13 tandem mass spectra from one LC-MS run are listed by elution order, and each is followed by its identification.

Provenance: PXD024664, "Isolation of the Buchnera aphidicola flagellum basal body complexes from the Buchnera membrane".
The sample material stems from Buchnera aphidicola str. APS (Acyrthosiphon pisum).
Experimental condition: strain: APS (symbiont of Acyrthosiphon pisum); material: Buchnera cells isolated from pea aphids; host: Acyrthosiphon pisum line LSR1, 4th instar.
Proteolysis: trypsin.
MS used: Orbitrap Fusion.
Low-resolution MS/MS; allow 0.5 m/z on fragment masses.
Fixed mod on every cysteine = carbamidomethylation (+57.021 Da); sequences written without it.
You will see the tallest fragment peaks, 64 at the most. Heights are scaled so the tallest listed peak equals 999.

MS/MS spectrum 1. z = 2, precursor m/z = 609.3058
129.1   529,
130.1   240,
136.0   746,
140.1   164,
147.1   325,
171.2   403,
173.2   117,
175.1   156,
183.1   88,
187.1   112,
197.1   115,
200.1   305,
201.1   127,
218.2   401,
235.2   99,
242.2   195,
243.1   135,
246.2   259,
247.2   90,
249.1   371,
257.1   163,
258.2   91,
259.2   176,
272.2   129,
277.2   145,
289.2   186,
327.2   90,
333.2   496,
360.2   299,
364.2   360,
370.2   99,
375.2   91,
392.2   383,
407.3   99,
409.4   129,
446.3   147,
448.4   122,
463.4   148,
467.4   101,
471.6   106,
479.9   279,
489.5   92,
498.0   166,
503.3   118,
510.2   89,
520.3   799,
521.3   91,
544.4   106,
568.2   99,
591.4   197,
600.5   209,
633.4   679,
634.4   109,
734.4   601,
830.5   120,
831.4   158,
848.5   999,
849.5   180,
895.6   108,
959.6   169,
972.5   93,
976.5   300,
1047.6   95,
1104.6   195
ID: LGAQNTICAGGR
Probability: 99%
Theoretical neutral mass: 1216.5983 Da; Precursor error: -1.0 ppm; Share of listed intensity explained: 42%; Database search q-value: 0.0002; Protein match: Histidine--tRNA ligase (hisS, P57375); Position in protein: 275-286
Assignments: 171.2 [b2+], 175.1 [y1+], 242.2 [b3+], 272.2 [y3-NH3+], 289.2 [y3+], 360.2 [y4+], 370.2 [b4+], 467.4 [b5-NH3+], 520.3 [y5+], 521.3 [y5+ 13C], 600.5 [precursor-H2O++], 633.4 [y6+], 634.4 [y6+ 13C], 734.4 [y7+], 830.5 [a8+ or y8-H2O+], 831.4 [y8-NH3+], 848.5 [y8+], 849.5 [y8+ 13C], 976.5 [y9+], 1047.6 [y10+], 1104.6 [y11+]

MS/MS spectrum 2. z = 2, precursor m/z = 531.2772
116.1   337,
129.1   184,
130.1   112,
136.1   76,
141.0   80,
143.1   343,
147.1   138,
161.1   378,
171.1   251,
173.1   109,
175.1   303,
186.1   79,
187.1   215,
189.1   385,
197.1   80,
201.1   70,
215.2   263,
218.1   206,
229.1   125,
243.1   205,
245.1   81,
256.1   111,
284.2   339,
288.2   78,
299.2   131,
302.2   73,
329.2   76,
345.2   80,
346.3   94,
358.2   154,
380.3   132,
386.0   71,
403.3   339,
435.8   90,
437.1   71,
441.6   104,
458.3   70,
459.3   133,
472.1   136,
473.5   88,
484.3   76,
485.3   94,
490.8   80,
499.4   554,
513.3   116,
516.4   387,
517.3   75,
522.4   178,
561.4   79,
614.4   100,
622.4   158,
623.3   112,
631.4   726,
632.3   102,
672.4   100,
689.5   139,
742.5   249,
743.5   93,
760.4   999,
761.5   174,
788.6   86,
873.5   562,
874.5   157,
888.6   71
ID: STLEDLGQAK
Probability: 99%
Theoretical neutral mass: 1060.5401 Da; Precursor error: -0.2 ppm; Share of listed intensity explained: 50%; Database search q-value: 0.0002; Protein match: Chaperonin GroEL (groEL, P25750); Position in protein: 312-321
Assignments: 129.1 [y1-H2O+], 147.1 [y1+], 161.1 [a2+], 171.1 [b2-H2O+], 189.1 [b2+], 201.1 [y2-NH3+], 218.1 [y2+], 284.2 [b3-H2O+], 302.2 [b3+], 329.2 [y3-NH3+], 346.3 [y3+], 403.3 [y4+], 516.4 [y5+], 517.3 [y5+ 13C], 522.4 [precursor-H2O++], 631.4 [y6+], 632.3 [y6+ 13C], 760.4 [y7+], 761.5 [y7+ 13C], 873.5 [y8+], 874.5 [y8+ 13C]

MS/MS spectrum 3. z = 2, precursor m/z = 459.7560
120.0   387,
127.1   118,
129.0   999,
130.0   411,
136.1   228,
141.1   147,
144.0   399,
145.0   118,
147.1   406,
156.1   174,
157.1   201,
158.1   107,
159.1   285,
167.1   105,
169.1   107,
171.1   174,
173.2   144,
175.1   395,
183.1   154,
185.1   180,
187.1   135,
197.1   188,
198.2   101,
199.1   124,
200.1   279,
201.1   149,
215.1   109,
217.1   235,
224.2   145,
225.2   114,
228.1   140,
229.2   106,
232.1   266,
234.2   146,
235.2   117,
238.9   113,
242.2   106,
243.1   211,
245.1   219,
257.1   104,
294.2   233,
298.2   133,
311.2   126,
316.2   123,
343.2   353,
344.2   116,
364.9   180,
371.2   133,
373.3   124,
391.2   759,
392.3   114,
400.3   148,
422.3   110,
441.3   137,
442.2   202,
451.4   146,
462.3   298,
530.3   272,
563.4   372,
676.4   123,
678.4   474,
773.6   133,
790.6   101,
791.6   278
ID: GANITAPFK
Probability: 99%
Theoretical neutral mass: 917.4971 Da; Precursor error: +0.4 ppm; Share of listed intensity explained: 31%; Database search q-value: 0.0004; Protein match: Shikimate dehydrogenase (NADP(+)) (aroE, Q44607); Position in protein: 62-70
Assignments: 120.0 [immonium F], 129.0 [b2+], 147.1 [y1+], 215.1 [a3+], 243.1 [b3+], 294.2 [y2+], 373.3 [y3-H2O+], 391.2 [y3+], 392.3 [y3+ 13C], 462.3 [y4+], 563.4 [y5+], 676.4 [y6+], 790.6 [y7+]

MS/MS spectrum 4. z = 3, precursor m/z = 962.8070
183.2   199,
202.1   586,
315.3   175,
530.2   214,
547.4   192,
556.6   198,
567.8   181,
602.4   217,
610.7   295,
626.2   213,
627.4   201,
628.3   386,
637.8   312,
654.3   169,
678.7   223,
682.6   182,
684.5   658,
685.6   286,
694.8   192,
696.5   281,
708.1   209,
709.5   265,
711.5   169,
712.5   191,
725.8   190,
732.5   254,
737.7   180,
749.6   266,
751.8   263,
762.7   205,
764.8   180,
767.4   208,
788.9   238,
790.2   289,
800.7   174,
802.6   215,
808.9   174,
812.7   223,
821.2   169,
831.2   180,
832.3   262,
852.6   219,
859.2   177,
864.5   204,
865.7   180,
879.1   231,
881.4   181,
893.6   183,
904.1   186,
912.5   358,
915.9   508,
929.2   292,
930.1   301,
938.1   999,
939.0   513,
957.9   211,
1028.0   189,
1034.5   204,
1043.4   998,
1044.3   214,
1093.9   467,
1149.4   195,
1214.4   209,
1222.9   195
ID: SNIQEETPIPLSNSNNHVYFNNNIK
Probability: 90%
Theoretical neutral mass: 2885.3944 Da; Precursor error: +1.7 ppm; Share of listed intensity explained: 27%; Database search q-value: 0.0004; Protein match: Flagellar M-ring protein (fliF, P57175); Position in protein: 310-334
Assignments: 202.1 [b2+], 315.3 [b3+], 602.4 [y5+], 712.5 [b13++], 732.5 [y12++ or y6-NH3+], 749.6 [y6+], 912.5 [y7+], 938.1 [y16++], 1043.4 [y18++], 1093.9 [y19++], 1222.9 [y21++ or b11+]

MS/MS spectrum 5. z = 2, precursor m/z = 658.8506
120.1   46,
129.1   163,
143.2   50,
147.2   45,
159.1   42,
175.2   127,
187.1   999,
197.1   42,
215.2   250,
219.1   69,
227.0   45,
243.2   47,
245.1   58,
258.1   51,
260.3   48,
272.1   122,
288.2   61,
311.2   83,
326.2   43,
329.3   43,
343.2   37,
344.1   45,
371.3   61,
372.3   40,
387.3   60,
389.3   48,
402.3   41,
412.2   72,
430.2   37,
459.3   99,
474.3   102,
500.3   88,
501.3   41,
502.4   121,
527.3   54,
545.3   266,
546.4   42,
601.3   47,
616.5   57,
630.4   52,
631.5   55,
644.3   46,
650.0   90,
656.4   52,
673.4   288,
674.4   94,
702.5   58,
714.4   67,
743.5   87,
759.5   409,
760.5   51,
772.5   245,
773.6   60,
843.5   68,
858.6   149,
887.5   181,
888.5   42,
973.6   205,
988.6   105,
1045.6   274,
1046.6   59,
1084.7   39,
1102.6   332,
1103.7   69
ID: TLEDVGAEIEIK
Probability: 99%
Theoretical neutral mass: 1315.6871 Da; Precursor error: -0.4 ppm; Share of listed intensity explained: 48%; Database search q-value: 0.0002; Protein match: Large ribosomal subunit protein bL12 (rplL, P57147); Position in protein: 111-122
Assignments: 129.1 [y1-H2O+], 147.2 [y1+], 187.1 [a2+], 215.2 [b2+], 243.2 [y2-NH3+], 260.3 [y2+], 326.2 [b3-H2O+], 344.1 [b3+], 389.3 [y3+], 459.3 [b4+], 502.4 [y4+], 631.5 [y5+], 650.0 [precursor-H2O++], 702.5 [y6+], 759.5 [y7+], 760.5 [y7+ 13C], 858.6 [y8+], 973.6 [y9+], 1084.7 [y10-H2O+], 1102.6 [y10+], 1103.7 [y10+ 13C]

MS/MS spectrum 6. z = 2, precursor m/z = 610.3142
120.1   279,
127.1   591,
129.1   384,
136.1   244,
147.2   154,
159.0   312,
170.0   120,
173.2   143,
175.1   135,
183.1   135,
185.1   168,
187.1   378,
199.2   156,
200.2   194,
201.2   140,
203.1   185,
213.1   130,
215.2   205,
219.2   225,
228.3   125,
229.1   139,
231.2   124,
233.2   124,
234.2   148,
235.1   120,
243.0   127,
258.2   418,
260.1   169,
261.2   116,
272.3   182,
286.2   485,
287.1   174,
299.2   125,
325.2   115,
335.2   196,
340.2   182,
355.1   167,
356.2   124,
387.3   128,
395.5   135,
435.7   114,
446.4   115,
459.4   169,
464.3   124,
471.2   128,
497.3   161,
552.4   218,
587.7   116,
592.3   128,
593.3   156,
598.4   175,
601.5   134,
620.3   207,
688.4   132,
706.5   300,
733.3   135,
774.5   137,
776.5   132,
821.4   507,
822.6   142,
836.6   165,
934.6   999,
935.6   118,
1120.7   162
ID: VWLDLEETSK
Probability: 99%
Theoretical neutral mass: 1218.6132 Da; Precursor error: +0.5 ppm; Share of listed intensity explained: 38%; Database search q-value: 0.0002; Protein match: Histidine biosynthesis bifunctional protein HisB (hisB, P57203); Position in protein: 182-191
Assignments: 129.1 [y1-H2O+], 147.2 [y1+], 159.0 [immonium W], 234.2 [y2+], 258.2 [a2+], 286.2 [b2+], 335.2 [y3+], 464.3 [y4+], 593.3 [y5+], 601.5 [precursor-H2O++], 688.4 [y6-H2O+], 706.5 [y6+], 821.4 [y7+], 822.6 [y7+ 13C], 934.6 [y8+], 935.6 [y8+ 13C], 1120.7 [y9+]

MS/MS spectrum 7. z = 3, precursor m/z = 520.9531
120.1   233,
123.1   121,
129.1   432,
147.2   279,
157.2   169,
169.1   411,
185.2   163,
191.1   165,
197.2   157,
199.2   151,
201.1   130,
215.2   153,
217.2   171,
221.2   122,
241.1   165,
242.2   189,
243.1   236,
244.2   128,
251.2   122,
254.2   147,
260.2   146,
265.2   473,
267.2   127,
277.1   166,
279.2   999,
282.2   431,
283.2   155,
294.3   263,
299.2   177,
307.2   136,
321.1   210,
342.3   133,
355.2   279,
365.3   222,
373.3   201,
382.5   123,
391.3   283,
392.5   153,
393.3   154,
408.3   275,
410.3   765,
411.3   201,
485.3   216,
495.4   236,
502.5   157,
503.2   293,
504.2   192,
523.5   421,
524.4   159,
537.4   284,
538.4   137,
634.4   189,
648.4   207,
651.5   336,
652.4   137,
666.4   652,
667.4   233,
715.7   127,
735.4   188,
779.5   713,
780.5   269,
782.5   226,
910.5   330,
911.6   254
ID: KLPAIQMLEENFK
Probability: 99%
Theoretical neutral mass: 1559.8382 Da; Precursor error: -0.4 ppm; Share of listed intensity explained: 47%; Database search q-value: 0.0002; Protein match: Phosphoglycerate kinase (pgk, P57525); Position in protein: 374-386
Assignments: 120.1 [immonium F], 129.1 [y1-H2O+], 147.2 [y1+], 242.2 [b2+], 294.3 [y2+], 391.3 [y3-NH3+], 408.3 [y3+], 410.3 [b4+], 411.3 [b4+ 13C], 495.4 [a5+], 523.5 [b5+], 524.4 [b5+ 13C], 537.4 [y4+], 538.4 [y4+ 13C], 634.4 [b11++ or b6-NH3+], 648.4 [y5-H2O+], 651.5 [b6+], 652.4 [b6+ 13C], 666.4 [y5+], 667.4 [y5+ 13C], 779.5 [y6+], 780.5 [y6+ 13C], 782.5 [b7+], 910.5 [y7+]

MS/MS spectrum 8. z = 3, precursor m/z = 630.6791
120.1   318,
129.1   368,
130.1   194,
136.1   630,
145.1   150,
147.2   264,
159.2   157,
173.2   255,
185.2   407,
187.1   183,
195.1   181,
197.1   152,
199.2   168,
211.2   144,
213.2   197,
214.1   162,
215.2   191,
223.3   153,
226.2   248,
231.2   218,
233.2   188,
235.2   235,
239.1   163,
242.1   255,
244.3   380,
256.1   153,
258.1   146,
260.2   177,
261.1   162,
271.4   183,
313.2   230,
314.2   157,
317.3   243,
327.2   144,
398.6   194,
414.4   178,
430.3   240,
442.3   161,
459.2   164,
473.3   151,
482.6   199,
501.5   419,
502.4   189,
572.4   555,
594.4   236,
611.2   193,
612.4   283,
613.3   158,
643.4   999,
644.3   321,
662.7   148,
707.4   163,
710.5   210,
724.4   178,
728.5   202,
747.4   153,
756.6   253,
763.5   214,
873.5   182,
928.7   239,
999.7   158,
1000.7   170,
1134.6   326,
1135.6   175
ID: EEIKEVYAGDIAAAIGLK
Probability: 99%
Theoretical neutral mass: 1889.0146 Da; Precursor error: +0.5 ppm; Share of listed intensity explained: 45%; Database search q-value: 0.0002; Protein match: Elongation factor G (fusA, P57593); Position in protein: 372-389
Assignments: 129.1 [y1-H2O+], 136.1 [immonium Y], 147.2 [y1+], 159.2 [y3++], 231.2 [a2+], 260.2 [y2+], 317.3 [y3+], 430.3 [y4+], 501.5 [y5+], 502.4 [y5+ 13C], 572.4 [y6+], 612.4 [b5-NH3+], 643.4 [y7+], 644.3 [y7+ 13C], 710.5 [b6-H2O+], 728.5 [b6+], 756.6 [y8+], 873.5 [b7-H2O+], 928.7 [y10+], 999.7 [y11+], 1134.6 [b10+], 1135.6 [b10+ 13C]

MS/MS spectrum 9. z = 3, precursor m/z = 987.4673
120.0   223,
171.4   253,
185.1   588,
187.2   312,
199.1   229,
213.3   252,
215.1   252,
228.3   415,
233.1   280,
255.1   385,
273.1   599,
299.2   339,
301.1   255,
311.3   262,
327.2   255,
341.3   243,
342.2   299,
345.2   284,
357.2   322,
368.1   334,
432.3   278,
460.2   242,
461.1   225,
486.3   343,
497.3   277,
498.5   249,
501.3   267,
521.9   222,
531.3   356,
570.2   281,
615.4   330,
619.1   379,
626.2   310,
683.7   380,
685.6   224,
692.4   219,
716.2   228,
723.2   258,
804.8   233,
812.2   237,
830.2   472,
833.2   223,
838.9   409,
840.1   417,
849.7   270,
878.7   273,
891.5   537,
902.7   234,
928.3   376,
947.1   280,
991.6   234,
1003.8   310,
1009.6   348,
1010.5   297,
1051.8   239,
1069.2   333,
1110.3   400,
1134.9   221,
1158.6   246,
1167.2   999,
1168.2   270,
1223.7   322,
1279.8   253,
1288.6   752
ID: GNTIEINSNYVEEHLDQLTSNEDLGR
Probability: 90%
Theoretical neutral mass: 2959.3795 Da; Precursor error: +0.2 ppm; Share of listed intensity explained: 29%; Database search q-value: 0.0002; Protein match: ATP-dependent protease ATPase subunit HslU (hslU, P57116); Position in protein: 415-440
Assignments: 215.1 [y2-NH3+], 255.1 [b3-H2O+], 273.1 [b3+], 327.2 [y3-H2O+], 345.2 [y3+], 460.2 [y4+], 497.3 [b5-H2O+], 619.1 [y16+++], 878.7 [y15++], 891.5 [y8+], 928.3 [y16++], 1009.6 [y17++], 1110.3 [y19++], 1167.2 [y20++], 1223.7 [y21++]

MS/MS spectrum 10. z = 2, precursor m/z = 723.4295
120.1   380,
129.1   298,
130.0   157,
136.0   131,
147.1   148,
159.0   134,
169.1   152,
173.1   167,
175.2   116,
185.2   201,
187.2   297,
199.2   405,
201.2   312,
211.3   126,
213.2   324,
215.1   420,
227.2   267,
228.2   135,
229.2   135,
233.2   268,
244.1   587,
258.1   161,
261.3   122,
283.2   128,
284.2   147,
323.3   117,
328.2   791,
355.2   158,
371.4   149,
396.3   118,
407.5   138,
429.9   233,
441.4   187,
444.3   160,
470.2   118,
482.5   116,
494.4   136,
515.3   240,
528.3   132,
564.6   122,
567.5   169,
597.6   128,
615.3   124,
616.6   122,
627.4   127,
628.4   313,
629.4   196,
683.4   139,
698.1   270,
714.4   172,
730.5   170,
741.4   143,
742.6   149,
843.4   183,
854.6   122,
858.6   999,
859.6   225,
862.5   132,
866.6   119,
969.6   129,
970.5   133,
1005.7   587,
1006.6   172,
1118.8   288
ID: DVILFPTLRPFK
Probability: 98%
Theoretical neutral mass: 1444.8442 Da; Precursor error: +0.2 ppm; Share of listed intensity explained: 38%; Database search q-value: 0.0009; Protein match: Lysine--tRNA ligase (lysS, P57512); Position in protein: 494-505
Assignments: 120.1 [immonium F], 129.1 [y1-H2O+], 147.1 [y1+], 187.2 [a2+], 215.1 [b2+], 328.2 [b3+], 429.9 [y7++], 441.4 [b4+], 616.6 [y10++], 714.4 [precursor-H2O++], 858.6 [y7+], 859.6 [y7+ 13C], 1005.7 [y8+], 1006.6 [y8+ 13C], 1118.8 [y9+]

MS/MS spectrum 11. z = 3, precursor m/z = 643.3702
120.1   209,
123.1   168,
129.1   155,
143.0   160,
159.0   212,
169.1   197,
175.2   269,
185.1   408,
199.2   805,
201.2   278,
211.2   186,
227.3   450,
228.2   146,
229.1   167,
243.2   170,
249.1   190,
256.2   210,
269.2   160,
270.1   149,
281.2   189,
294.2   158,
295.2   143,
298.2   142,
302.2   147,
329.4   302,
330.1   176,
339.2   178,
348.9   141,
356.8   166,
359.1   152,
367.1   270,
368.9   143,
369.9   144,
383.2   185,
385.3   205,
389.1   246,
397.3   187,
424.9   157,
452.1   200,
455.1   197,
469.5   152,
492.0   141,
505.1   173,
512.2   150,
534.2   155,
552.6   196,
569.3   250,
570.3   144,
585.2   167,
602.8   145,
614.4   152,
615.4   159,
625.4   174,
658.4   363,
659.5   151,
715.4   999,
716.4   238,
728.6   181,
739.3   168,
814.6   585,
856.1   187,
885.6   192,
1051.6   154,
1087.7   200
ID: IISSVDLITTAVGPTALEK
Probability: 99%
Theoretical neutral mass: 1927.0878 Da; Precursor error: +0.5 ppm; Share of listed intensity explained: 30%; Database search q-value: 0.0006; Protein match: Mannitol-1-phosphate 5-dehydrogenase (mtlD, P57634); Position in protein: 77-95
Assignments: 199.2 [a2+], 227.3 [b2+], 383.2 [b4-H2O+], 615.4 [b6+], 658.4 [y6+], 659.5 [y6+ 13C], 715.4 [y7+ or y14++], 728.6 [b7+], 814.6 [y8+], 885.6 [y9+], 1087.7 [y11+]

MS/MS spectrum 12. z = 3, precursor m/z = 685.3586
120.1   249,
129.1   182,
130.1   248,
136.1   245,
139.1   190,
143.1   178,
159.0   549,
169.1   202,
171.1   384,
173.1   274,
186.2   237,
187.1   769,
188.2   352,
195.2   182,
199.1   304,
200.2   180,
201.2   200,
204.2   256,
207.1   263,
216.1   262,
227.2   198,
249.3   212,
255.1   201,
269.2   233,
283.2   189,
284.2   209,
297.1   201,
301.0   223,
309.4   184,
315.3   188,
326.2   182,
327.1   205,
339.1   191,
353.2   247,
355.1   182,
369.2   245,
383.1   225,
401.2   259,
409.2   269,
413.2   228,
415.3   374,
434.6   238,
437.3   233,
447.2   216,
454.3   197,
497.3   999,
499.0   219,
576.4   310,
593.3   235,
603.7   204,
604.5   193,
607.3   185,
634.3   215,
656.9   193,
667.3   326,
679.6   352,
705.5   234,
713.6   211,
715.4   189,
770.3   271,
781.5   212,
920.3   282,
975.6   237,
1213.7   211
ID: NTDGQILVMHDLLGITEGK
Probability: 99%
Theoretical neutral mass: 2053.0514 Da; Precursor error: +1.3 ppm; Share of listed intensity explained: 25%; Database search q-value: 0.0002; Protein match: 3-methyl-2-oxobutanoate hydroxymethyltransferase (panB, P57293); Position in protein: 207-225
Assignments: 129.1 [y1-H2O+], 130.1 [y1-NH3+], 186.2 [y2-H2O+], 187.1 [y2-NH3+], 199.1 [b2-NH3+], 204.2 [y2+], 216.1 [b2+], 315.3 [y3-H2O+ or b6++], 607.3 [y11++], 656.9 [y12++], 679.6 [precursor-H2O+++], 713.6 [y13++], 770.3 [y14++], 920.3 [y17++], 1213.7 [y11+]

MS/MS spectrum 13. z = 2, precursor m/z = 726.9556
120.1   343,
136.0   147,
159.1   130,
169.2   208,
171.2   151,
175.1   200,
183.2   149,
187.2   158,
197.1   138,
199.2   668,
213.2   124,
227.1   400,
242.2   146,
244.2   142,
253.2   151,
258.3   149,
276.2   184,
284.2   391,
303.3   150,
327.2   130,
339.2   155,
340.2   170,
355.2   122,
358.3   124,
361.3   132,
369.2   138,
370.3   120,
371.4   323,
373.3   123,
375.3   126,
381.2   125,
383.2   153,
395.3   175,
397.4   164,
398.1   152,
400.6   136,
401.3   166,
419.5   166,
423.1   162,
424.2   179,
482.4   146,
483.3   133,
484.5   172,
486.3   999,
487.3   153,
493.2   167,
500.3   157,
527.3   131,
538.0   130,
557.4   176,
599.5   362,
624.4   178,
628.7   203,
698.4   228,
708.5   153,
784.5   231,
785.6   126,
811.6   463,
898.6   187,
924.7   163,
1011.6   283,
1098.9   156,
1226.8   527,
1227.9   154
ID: LLGASSILVLPIEK
Probability: 99%
Theoretical neutral mass: 1451.8963 Da; Precursor error: +0.2 ppm; Share of listed intensity explained: 42%; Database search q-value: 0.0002; Protein match: ATP phosphoribosyltransferase (hisG, P57200); Position in protein: 283-296
Assignments: 199.2 [a2+], 227.1 [b2+], 276.2 [y2+], 284.2 [b3+], 327.2 [a4+], 355.2 [b4+], 424.2 [b5-H2O+], 486.3 [y4+], 487.3 [y4+ 13C], 599.5 [y5+], 624.4 [b7-H2O+], 698.4 [y6+], 811.6 [y7+], 924.7 [y8+], 1011.6 [y9+], 1226.8 [y12+], 1227.9 [y12+ 13C]